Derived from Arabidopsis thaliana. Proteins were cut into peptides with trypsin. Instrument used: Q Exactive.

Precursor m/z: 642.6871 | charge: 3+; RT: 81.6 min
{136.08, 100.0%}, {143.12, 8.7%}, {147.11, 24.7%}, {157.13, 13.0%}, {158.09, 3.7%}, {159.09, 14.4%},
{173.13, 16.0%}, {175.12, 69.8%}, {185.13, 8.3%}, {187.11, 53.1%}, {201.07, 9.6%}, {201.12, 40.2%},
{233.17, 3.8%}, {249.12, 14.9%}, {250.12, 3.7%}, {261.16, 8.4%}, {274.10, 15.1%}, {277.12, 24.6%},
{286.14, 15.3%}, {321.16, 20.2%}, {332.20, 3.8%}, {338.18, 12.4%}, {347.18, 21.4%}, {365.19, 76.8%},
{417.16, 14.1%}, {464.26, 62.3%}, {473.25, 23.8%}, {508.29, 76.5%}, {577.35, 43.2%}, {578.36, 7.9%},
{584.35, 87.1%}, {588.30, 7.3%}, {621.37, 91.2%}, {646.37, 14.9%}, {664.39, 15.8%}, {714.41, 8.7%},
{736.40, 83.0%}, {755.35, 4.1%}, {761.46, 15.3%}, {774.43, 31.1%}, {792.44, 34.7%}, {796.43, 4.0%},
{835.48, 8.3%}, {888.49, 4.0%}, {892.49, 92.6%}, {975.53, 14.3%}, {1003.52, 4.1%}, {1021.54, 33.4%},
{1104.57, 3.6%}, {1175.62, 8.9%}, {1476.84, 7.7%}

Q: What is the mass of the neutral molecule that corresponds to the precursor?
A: The neutral mass is 1925.039 Da, from (m/z − 1.00728) × 3.

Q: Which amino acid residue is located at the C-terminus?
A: Arginine, symbol R.

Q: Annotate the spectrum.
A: y1 +R 175.12, y2 +Y 338.18, y4 +GI 508.29, y5 +L 621.37, y6 +D 736.40, y8 +GV 892.49, y9 +E 1021.54, b3 +NLH 365.19, b4 +V 464.26, b5 +L 577.35, b7 +SQ 792.44, y1-NH3 158.09, y2-NH3 321.16, y9-H2O 1003.52, b3-H2O 347.18, b6-H2O 646.37, b7-H2O 774.43, b8-NH3 888.49, internal LS-CO 173.13, internal LS 201.12, internal EGV 286.14, imm Y 136.08

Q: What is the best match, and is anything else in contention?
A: NLHVLSQLEGVDLGIYR [0.99]

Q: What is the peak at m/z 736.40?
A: m/z 736.40: y6, the last 6 residues (DLGIYR), charge 1+.

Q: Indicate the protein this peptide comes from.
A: Vacuolar protein sorting-associated protein 35C (VPS35C, A8R7K9), residues 216 to 232; number of other genes with the same peptide: 2.

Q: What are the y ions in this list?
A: y1, y2, y4, y5, y6, y8 and y9.

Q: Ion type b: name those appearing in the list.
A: b3, b4, b5 and b7.